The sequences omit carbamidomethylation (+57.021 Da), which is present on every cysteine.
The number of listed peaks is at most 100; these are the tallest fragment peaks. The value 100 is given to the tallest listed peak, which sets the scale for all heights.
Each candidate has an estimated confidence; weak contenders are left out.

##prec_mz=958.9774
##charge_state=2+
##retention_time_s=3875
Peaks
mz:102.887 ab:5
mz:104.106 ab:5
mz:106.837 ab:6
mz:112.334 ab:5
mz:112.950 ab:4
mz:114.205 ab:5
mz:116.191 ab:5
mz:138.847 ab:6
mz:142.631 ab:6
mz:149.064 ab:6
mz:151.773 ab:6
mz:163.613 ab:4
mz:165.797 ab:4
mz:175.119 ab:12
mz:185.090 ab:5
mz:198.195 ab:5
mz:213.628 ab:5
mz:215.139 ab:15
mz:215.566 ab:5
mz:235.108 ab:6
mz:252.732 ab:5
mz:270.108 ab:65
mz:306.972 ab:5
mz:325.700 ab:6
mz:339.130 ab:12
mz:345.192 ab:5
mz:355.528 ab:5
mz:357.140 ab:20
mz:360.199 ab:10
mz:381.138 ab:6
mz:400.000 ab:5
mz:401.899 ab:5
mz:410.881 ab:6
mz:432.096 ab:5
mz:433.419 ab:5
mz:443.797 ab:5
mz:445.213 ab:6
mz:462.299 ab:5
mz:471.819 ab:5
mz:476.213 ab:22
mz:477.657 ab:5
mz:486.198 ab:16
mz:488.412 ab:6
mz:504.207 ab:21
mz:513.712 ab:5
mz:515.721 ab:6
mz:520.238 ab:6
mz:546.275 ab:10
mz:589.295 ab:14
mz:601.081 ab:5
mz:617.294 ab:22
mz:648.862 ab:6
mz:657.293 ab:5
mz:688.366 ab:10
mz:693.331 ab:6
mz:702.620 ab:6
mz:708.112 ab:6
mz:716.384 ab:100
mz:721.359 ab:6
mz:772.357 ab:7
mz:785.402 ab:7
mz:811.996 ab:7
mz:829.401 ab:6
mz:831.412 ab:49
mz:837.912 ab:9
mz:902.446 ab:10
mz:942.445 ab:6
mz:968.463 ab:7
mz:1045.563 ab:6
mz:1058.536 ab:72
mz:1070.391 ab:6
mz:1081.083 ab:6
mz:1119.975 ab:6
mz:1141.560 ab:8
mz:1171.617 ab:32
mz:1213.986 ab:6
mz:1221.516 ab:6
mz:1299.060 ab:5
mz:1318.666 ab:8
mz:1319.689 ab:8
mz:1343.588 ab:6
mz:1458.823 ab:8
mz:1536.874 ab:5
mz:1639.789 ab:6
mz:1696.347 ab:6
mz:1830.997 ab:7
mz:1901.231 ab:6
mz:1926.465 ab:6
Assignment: LEPGDSFLVGAN[Deamidated]GIWGQR
Estimated probability: 99%
Modifications: deamidation on N12
Formula: C86H129N23O27
Monoisotopic mass: 1915.9428 Da
Mass error: -1.3 ppm
Intensity explained: 50%
Backbone bonds with an ion: 9 of 17
Source protein: Alanine--glyoxylate aminotransferase (AGXT, P21549)
Position in protein: 94-111
Taxon: Homo sapiens
Precursor neutral mass: 1915.940 Da
Residues whose order the peaks leave open: L1-E2, P3-F7, V9-G10, G13-I14, G16-Q17
Fragment assignments: 175.119 = y1, 215.139 = a2, 270.108 = int(PGD), 357.140 = int(PGDS), 360.199 = y3, 504.207 = int(PGDSF), 546.275 = y4, 617.294 = int(PGDSFL), 716.384 = y6, 829.401 = y16-NH3²⁺, 831.412 = y7, 837.912 = y16²⁺, 902.446 = y8, 942.445 = y9-NH3, 1058.536 = y10, 1171.617 = y11

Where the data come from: The sample under study is from Homo sapiens. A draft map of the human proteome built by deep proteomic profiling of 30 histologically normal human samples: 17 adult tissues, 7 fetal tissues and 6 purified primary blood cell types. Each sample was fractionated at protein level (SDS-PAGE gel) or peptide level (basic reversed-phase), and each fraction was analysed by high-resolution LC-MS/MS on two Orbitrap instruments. Conditions of this sample: clinical group: histologically normal; time: adult; material: liver; extract: basic reversed-phase peptide fractionation; method: basic reversed-phase fractionation, LTQ Orbitrap Velos; fraction: 19. The experiment used HCD for fragmentation.